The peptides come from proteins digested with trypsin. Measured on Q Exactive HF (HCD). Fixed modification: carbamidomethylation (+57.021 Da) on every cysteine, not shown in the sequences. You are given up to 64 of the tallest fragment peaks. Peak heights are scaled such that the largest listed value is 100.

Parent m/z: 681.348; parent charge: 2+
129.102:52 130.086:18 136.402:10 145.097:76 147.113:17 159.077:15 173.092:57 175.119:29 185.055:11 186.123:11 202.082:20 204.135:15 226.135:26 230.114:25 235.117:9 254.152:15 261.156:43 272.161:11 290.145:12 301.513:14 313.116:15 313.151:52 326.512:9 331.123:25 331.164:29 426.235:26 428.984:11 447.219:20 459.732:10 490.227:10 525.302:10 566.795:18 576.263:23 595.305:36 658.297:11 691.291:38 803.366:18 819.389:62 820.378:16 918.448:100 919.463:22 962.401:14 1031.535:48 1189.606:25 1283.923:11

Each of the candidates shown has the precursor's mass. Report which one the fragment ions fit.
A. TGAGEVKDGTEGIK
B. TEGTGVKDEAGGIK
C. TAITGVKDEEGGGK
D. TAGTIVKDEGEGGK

Pick D, TAGTIVKDEGEGGK. Matching b and y ions: 4 for A, 1 for B, 12 for C and 16 for D.

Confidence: confident
Peak annotations: y1-H2O 129.10, y1-NH3 130.09, a2 145.10, y1 147.11, int GT 159.08, b2 173.09, y2-H2O 186.12, y2 204.14, b3 230.11, int GTI-H2O 254.15, y3 261.16, int GTI 272.16, b4-H2O 313.15, b4 331.16, b5-H2O 426.24, y5 447.22, y9 2+ 459.73, b6-H2O 525.30, y11 2+ 566.80, y6 576.26, y12 2+ 595.31, y7 691.29, y8 819.39, y9 918.45, y10 1031.54, y12 1189.61